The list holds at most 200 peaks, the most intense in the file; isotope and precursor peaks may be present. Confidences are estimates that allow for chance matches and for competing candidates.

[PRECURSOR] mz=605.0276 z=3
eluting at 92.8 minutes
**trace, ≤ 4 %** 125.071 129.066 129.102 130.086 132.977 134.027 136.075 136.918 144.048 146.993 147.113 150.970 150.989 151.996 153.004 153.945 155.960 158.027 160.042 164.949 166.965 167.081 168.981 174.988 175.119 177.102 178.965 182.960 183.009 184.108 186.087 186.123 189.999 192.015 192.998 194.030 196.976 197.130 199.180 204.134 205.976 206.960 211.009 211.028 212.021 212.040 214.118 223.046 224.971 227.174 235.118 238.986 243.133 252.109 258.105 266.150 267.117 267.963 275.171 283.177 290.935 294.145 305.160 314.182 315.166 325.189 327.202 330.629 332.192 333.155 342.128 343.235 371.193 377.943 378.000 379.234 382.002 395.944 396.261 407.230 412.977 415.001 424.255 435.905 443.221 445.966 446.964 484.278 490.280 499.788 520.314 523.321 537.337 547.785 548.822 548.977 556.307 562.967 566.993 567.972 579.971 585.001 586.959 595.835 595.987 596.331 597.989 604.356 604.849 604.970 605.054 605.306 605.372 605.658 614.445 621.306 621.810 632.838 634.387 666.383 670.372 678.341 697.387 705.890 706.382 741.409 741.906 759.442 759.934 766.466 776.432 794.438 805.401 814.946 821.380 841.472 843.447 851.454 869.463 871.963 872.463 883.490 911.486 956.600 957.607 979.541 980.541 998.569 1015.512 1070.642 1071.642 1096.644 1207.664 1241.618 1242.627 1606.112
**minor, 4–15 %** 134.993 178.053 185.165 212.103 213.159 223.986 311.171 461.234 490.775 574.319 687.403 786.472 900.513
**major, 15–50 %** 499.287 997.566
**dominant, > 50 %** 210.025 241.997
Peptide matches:
  AQLYKIVPNVLLEQGK | 90%
Molecular formula: C84H141N21O23
Precursor mass error: +5.5 ppm
Explained intensity: 33%
Source protein: Citrate synthase, mitochondrial (CS, O75390)
Residues: 378-393
Measured neutral mass: 1812.061 Da
Termini: one end was not made by the enzyme
Identified fragments: {"147.113": "y1", "204.134": "y2", "332.192": "y3", "461.234": "y4", "574.319": "y5", "687.403": "y6", "786.472": "y7", "900.513": "y8", "997.566": "y9", "499.287": "y9^2", "1096.644": "y10", "548.822": "y10^2", "129.102": "y1-H2O", "130.086": "y1-NH3", "186.123": "y2-H2O", "314.182": "y3-H2O", "315.166": "y3-NH3", "443.221": "y4-H2O", "556.307": "y5-H2O", "670.372": "y6-NH3", "883.490": "y8-NH3", "980.541": "y9-NH3", "490.280": "y9-H2O^2", "490.775": "y9-NH3^2", "311.171": "int. VPN", "327.202": "int. NVL", "371.193": "int. LEQ", "424.255": "int. IVPN", "484.278": "int. LLEQ", "537.337": "int. PNVLL", "666.383": "int. PNVLLE", "136.075": "Imm-Y", "499.788": "y9^2 isotope", "998.569": "y9 isotope"}

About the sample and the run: Species listed for the study: Homo sapiens and Mus musculus. Digestion protease: trypsin. Source instrument: Q Exactive.